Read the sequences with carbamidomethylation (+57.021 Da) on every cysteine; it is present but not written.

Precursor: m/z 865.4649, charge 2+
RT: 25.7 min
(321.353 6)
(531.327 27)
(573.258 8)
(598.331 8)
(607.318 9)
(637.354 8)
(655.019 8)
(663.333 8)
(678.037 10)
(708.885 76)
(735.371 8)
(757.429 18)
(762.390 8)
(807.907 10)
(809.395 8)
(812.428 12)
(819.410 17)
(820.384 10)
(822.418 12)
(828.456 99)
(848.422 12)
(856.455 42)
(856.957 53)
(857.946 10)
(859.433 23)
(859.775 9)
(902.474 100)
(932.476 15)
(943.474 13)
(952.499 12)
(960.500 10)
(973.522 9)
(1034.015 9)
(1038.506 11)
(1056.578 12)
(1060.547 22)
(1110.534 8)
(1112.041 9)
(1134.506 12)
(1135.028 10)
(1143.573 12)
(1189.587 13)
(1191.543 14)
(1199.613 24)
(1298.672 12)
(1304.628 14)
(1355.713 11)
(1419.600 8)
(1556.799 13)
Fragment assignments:
| m/z | ion |
|---|---|
| 531.327 | y5 |
| 598.331 | y11-NH3^2 |
| 708.885 | y13^2 |
| 757.429 | y7 |
| 828.456 | y8 |
| 856.455 | precursor-H2O^2 |
| 856.957 | precursor-NH3^2 |
| 902.474 | b8 |
| 943.474 | y9 |
| 973.522 | b9 |
| 1056.578 | y10 |
| 1199.613 | b11 |
| 1298.672 | b12 |
| 1355.713 | b13 |
Top candidate: IAEGFRLDAPEVGISR
Match confidence: confident, 99%
Close rivals: none close
Modified residues: none; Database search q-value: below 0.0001; Source protein: Pyruvate carboxylase (pyc, Q1D5L2); Precursor neutral mass: 1728.915 Da; Residues whose order the peaks leave open: I1-E3, G4-R6, P10-E11, I14-R16

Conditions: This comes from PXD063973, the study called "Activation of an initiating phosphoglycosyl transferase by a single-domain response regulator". The sample was obtained from Myxococcus xanthus DK 1622. Sample conditions: strain: DK1622 background; material: cells. Proteolytic enzyme: trypsin. Instrument used: Orbitrap Exploris 480. Fragmentation used: HCD.